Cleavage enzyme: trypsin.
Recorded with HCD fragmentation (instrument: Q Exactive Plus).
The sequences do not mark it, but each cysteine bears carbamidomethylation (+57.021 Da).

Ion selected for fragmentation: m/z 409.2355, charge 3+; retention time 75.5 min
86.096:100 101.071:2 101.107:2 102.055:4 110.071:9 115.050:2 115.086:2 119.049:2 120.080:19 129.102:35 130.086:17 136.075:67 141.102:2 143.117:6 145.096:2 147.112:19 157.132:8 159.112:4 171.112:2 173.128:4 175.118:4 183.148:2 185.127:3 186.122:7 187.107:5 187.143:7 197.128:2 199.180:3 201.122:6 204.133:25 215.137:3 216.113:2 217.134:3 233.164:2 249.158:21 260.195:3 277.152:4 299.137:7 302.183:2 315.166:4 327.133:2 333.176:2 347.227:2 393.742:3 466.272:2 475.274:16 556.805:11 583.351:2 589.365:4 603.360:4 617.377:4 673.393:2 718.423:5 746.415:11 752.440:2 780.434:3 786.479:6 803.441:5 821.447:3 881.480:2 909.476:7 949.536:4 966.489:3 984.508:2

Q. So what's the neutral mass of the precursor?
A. 1224.685 Da, the result of (m/z minus 1.00728) times 3.

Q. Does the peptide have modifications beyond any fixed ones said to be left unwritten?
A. Yes (deamidation on Q8).

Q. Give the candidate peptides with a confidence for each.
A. LYYLRALQ[Deamidated]GK (99%)

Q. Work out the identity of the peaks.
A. 86.096 L/I immonium, 101.107 K immonium, 129.102 y1-H2O, 130.086 y1-NH3, 136.075 Y immonium, 147.112 y1, 157.132 int AL-CO, 185.127 int AL, 186.122 y2-H2O, 187.107 y2-NH3, 204.133 y2, 249.158 a2, 277.152 b2, 299.137 int YY-CO, 315.166 y3-H2O, 327.133 int YY, 333.176 y3, 393.742 y7^2+, 475.274 y8^2+, 556.805 y9^2+, 673.393 y6, 752.440 a6, 780.434 b6, 786.479 y7, 949.536 y8

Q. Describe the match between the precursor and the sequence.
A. Expected m/z 409.2362; deviation -1.6 ppm.

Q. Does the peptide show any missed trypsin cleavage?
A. After R5; 1 in total.

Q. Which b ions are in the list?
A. b2 and b6.

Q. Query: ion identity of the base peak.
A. m/z 86.096 is due to L/I immonium, that is, the immonium ion of leucine or isoleucine.